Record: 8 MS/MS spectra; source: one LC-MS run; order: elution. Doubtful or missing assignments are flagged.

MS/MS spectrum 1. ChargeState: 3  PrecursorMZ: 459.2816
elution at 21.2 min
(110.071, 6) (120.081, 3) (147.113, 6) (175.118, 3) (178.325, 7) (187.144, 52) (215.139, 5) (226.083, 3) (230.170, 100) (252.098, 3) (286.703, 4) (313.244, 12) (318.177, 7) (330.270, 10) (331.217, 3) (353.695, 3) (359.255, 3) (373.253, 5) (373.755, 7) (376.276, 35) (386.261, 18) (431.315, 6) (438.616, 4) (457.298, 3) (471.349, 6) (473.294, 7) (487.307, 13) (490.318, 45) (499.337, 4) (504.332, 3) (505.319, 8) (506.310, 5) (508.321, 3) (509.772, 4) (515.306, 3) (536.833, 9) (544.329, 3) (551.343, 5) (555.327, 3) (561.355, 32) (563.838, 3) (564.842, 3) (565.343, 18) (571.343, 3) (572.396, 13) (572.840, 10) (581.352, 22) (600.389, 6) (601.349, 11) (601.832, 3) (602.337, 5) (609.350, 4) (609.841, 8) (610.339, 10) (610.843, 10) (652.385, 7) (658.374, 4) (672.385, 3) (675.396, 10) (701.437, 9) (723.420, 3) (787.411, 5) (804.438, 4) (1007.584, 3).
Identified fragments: y1 +K(+229.16) (376.28), y2 +N (490.32), y3 +A (561.36), y4 +N (675.40), y5 +E (804.44), y6++ +K(+229.16) (581.35), b2 +TL (215.14), b3 +K(+229.16) (572.40), b3++ (286.70), b4 +E (701.44), y2-NH3 (473.29), y3-NH3 (544.33), y4-NH3 (658.37), y5-NH3 (787.41), y6-NH3++ (572.84), a2 (187.14), internal-LK(+229.16) (471.35), internal-K(+229.16)E (487.31), internal-LK(+229.16)E (600.39), internal-K(+229.16)EN (601.35), internal-K(+229.16)ENA (672.39), intact tag (230.17)
Proposed peptides:
- TLK(+229.16)ENANK(+229.16) (confidence 99%)
Theoretical neutral mass: 1374.8237 Da
Precursor error: -0.5 ppm
Explained intensity: 62%
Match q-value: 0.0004
Order not shown by the fragments: T1-L2

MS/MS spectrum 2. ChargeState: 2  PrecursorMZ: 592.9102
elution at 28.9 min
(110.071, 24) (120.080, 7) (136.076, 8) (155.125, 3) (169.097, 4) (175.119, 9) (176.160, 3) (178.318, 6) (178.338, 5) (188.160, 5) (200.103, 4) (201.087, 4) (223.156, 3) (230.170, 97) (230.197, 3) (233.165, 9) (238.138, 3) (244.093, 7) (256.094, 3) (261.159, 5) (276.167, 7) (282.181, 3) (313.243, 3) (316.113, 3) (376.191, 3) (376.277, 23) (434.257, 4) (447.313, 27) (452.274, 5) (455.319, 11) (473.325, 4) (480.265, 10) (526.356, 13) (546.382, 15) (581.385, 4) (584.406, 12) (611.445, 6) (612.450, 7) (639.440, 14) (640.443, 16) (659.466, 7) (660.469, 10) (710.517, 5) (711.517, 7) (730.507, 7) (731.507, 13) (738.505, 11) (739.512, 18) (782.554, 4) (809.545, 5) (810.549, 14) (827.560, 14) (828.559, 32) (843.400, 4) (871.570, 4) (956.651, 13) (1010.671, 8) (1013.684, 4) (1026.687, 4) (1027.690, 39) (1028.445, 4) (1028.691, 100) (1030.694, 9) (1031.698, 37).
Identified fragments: y1 +K(+229.16) (376.28), y2 +A (447.31), y3 +V (546.38), y4 +L (659.47), y5 +A (730.51), y6 +P (827.56), b2 +K(+229.16)P (455.32), b3 +A (526.36), b4 +L (639.44), b5 +V (738.51), b6 +A (809.55), a4 (611.45), a5 (710.52), internal-PAL (282.18), intact tag (230.17)
Proposed peptides:
- K(+229.16)PALVAK(+229.16) (confidence 85%)
Theoretical neutral mass: 1183.8058 Da
Precursor error: +0.0 ppm
Explained intensity: 33%
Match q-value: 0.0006
Order not shown by the fragments: none

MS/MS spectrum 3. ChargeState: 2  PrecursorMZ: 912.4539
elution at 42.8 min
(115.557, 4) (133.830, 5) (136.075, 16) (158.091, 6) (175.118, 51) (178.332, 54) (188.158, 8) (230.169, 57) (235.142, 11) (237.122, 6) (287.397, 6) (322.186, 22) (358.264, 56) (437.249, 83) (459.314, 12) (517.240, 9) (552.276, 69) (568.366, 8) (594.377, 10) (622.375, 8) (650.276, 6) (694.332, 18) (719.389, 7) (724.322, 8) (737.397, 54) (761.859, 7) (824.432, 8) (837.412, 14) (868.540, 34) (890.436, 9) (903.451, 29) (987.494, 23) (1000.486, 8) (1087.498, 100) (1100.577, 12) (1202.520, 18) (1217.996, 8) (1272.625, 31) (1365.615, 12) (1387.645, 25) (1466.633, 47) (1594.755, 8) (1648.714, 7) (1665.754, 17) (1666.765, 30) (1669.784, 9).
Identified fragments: y1 +R (175.12), y3 +YV (437.25), y4 +D (552.28), y6 +GD (724.32), y7 +L (837.41), y9 +SY (1087.50), y10 +D (1202.52), y12 +TY (1466.63), b1 +(+229.16)-K (358.26), b2 +T (459.31), b3 +Y (622.38), b4 +D (737.40), b5 +S (824.43), b6 +Y (987.49), b7 +L (1100.58), b9 +GD (1272.63), b10 +D (1387.65), b10++ (694.33), y1-NH3 (158.09), y5-NH3 (650.28), b4-H2O (719.39), a3 (594.38), parent-H2O++ (903.45), Y immonium (136.08), intact tag (230.17)
Proposed peptides:
- (+229.16)-KTYDSYLGDDYVR (confidence 70%)
- K(+229.16)TYDSYLGDDYVR (confidence 30%)
Positional isomers that this scan does not fully resolve.

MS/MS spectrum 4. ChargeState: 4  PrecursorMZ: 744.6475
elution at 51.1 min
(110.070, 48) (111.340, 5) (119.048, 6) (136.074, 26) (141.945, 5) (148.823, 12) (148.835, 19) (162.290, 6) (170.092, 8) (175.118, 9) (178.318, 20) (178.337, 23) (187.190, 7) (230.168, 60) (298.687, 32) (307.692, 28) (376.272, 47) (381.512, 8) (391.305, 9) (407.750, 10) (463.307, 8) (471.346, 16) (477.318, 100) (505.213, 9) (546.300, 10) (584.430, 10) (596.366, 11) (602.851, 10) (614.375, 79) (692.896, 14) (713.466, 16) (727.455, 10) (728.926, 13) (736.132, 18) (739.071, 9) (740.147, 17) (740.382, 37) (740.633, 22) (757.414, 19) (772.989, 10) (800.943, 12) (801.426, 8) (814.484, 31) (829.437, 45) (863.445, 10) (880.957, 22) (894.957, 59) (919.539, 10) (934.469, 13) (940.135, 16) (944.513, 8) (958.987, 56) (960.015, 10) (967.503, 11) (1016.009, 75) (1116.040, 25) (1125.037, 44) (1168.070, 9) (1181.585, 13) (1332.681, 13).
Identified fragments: y1 +K(+229.16) (376.27), y2 +T (477.32), y3 +H (614.38), y3++ (307.69), y4 +I (727.46), y5 +S (814.48), y5++ (407.75), b2 +(+229.16)-KL (471.35), b3 +L (584.43), b4 +E (713.47), b10++ (692.90), b11++ +E (757.41), b12++ +S (800.94), b13++ +G (829.44), b14++ +M (894.96), b15++ +Q (958.99), b16++ +N (1016.01), b18++ +MS (1125.04), b19++ +I (1181.59), y3-H2O (596.37), y3-H2O++ (298.69), b18-H2O++ (1116.04), parent-H2O++++ (740.15), parent-NH3++++ (740.38), H immonium (110.07), intact tag (230.17), parent-NH3++++ isotope (740.63)
Proposed peptides:
- (+229.16)-KLLEGEESRLESGMQNMSIHTK(+229.16) (confidence 75%)
- K(+229.16)LLEGEESRLESGMQNMSIHTK(+229.16) (confidence 25%)
Positional isomers that this scan does not fully resolve.

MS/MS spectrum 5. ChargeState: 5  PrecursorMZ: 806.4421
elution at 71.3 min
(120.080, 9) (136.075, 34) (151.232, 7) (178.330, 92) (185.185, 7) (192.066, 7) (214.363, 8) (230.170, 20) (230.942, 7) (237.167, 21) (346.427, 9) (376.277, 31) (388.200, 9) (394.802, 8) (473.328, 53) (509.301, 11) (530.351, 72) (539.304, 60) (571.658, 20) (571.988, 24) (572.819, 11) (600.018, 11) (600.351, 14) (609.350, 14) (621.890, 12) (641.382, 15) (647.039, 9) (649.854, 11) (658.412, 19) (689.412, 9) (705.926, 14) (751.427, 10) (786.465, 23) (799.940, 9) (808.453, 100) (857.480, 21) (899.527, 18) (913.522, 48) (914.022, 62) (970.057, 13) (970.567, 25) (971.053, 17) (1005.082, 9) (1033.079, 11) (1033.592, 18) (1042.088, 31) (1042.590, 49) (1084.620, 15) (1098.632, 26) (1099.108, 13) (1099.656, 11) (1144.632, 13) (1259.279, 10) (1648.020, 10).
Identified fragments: y1 +K(+229.16) (376.28), y2 +P (473.33), y2++ (237.17), y3 +G (530.35), y4 +Q (658.41), y6 +GA (786.47), y10 (1144.63), y10++ (572.82), y12++ +PG (649.85), b6++ (621.89), b8++ +VC(+57.02) (751.43), b9++ +N (808.45), b9+++ (539.30), b10+++ +P (571.66), b11++ +I (913.52), b11+++ (609.35), b12++ +I (970.06), b12+++ (647.04), b14++ +SG (1042.09), b15++ +L (1098.63), y4-NH3 (641.38), b9-NH3++ (799.94), b14-H2O++ (1033.08), F immonium (120.08), Y immonium (136.08), intact tag (230.17), b10+++ isotope (571.99), b11++ isotope (914.02), b12++ isotope (970.57), b14++ isotope (1042.59)
Proposed peptides:
- (+229.16)-RK(+229.16)ELEQVC(+57.02)NPIISGLYQGAGGPGPGGFGAQGPK(+229.16) via the M+1 peak (confidence 90%)
Theoretical neutral mass: 4026.1718 Da
Explained intensity: 71%
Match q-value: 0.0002
Order not shown by the fragments: R1-Q6, V7-C8, S13-G14, Y16-G21, P22-G23, P24-F27, G28-A29

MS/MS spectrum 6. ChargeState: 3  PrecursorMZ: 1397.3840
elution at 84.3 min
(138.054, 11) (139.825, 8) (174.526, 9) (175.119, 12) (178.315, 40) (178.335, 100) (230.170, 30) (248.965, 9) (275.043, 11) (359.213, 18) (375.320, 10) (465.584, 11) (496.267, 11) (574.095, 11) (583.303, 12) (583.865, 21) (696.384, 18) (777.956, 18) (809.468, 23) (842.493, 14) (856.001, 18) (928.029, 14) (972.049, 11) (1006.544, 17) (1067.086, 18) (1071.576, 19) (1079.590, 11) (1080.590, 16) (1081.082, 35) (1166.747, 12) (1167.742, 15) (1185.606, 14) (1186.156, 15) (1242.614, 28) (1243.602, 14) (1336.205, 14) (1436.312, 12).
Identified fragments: y1 +R (175.12), y10 (1185.61), y11 +G (1242.61), b1 +(+229.16)-E (359.21), b2 +H (496.27), b3 +S (583.30), b4 +L (696.38), b5 +I (809.47), b6 +K(+229.16) (1166.75), b6++ (583.87), b9++ +PYQ (777.96), b11++ +GV (856.00), b13++ +GS (928.03), b16++ +SSM (1080.59), b20++ (1336.21), b15-NH3++ (1006.54), b16-H2O++ (1071.58), intact tag (230.17), b6 isotope (1167.74)
Proposed peptides:
- (+229.16)-EHSLIK(+229.16)PYQGVGSSSMPLWDFQGSTMLTSQYVR via the M+2 peak (confidence 90%)
Theoretical neutral mass: 4187.1226 Da
Explained intensity: 48%
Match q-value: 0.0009
Order not shown by the fragments: P7-Q9, G10-V11, G12-S13, S14-M16, P17-D20, F21-Q22, S24-V32

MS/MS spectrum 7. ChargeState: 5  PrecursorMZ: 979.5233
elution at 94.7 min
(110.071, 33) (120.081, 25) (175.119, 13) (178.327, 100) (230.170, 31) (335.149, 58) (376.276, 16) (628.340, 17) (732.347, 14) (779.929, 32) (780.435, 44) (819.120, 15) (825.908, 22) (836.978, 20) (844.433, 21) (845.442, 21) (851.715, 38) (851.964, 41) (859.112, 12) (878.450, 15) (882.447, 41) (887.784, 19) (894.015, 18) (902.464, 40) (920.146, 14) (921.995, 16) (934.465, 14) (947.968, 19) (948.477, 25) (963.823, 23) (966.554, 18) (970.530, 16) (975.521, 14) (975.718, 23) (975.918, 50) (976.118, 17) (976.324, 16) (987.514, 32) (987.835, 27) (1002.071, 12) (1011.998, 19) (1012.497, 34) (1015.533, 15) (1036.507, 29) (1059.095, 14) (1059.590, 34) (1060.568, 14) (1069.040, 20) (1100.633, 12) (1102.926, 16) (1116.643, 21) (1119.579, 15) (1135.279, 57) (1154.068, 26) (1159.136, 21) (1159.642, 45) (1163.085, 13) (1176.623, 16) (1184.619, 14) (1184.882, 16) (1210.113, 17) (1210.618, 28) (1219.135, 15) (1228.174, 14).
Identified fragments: y1 +R (175.12), y2 +C(+57.02) (335.15), y12++ (779.93), y15++ +FLL (966.55), y16++ +A (1002.07), y17++ +N (1059.10), y19++ +SL (1159.14), b10++ (825.91), b11++ +L (882.45), b12++ +M (947.97), b13++ +Q (1012.00), b17++ (1219.14), b19+++ +HS (887.78), b16-NH3++ (1154.07), b17-H2O++ (1210.11), b17-NH3++ (1210.62), parent-NH3^5 (975.52), H immonium (110.07), F immonium (120.08), intact tag (230.17), y12++ isotope (780.44), b12++ isotope (948.48), parent-NH3^5 isotope (975.72), parent-NH3^5 2nd isotope (975.92), parent-NH3^5 3rd isotope (976.12), b13++ isotope (1012.50), y17++ isotope (1059.59), y19++ isotope (1159.64)
Proposed peptides:
- (+229.16)-AC(+57.02)TTEEDQEK(+229.16)LMQITSLHSLNAFLLPIK(+229.16)TVGVQGDC(+57.02)R via the M+3 peak (confidence 85%)
- (+229.16)-AC(+57.02)TTEEDQEK(+229.16)LMQITSLHSLN(+0.98)AFLLPIK(+229.16)TVGVQGDC(+57.02)R via the M+2 peak (confidence 5%)
The extra dalton could be deamidation or an isotope peak.
Theoretical neutral mass: 4889.5698 Da
Explained intensity: 48%
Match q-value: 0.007
Order not shown by the fragments: A1-K10, I14-L17, F23-L25, P26-D35

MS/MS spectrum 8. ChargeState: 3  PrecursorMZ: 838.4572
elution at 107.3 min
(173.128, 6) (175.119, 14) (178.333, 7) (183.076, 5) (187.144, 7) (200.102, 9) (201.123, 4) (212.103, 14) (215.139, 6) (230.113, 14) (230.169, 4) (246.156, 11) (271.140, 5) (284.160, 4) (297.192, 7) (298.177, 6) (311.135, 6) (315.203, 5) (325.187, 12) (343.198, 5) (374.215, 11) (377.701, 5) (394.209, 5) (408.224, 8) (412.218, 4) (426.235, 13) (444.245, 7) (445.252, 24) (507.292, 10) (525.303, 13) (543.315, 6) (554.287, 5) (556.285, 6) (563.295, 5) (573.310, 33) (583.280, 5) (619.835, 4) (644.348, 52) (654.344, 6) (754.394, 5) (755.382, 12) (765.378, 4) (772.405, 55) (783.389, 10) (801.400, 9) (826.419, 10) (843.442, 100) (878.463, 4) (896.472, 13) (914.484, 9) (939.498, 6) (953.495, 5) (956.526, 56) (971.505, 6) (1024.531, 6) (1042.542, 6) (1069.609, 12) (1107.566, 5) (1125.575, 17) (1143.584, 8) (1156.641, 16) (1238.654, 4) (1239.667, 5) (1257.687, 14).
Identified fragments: y1 +R (175.12), y2 +A (246.16), y3 +Q (374.22), y4 +A (445.25), y5 +Q (573.31), y6 +A (644.35), y7 +Q (772.41), y8 +A (843.44), y9 +L (956.53), y10 +L (1069.61), y11 +S (1156.64), y12 +T (1257.69), b3 +AGT (230.11), b4 +L (343.20), b5 +T (444.25), b6 +V (543.32), b8 +EE (801.40), b9 +L (914.48), b10 +G (971.51), b11 +A (1042.54), b12 +T (1143.58), y5-NH3 (556.29), y7-NH3 (755.38), y8-NH3 (826.42), y9-NH3 (939.50), b3-H2O (212.10), b4-H2O (325.19), b5-H2O (426.24), b6-H2O (525.30), b7-H2O (654.34), b8-H2O (783.39), b9-H2O (896.47), b10-H2O (953.50), b11-H2O (1024.53), b12-H2O (1125.58), b13-H2O (1238.65), a4 (315.20), internal-TV-CO (173.13), internal-TL-CO (187.14), internal-AQ (200.10), internal-TV (201.12), internal-TL (215.14), internal-AQA (271.14), b13-H2O isotope (1239.67)
Proposed peptides:
- AGTLTVEELGATLTSLLAQAQAQAR (confidence 99%)
Theoretical neutral mass: 2512.3497 Da
Precursor error: +0.0 ppm
Explained intensity: 86%
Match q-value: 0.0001
Order not shown by the fragments: A1-T3

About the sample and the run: Organism of origin: Homo sapiens. Proteins extracted in 8 M urea, reduced, alkylated, trypsin digested 14 h, TMT sixplex labelled, pooled, desalted, HPLC fractionated; nano-LC-MS/MS on Orbitrap Fusion Lumos in data-dependent acquisition. Conditions of this sample: material: cultured cells. Proteolytic enzyme: trypsin. Instrument and fragmentation method: Orbitrap Fusion Lumos, HCD.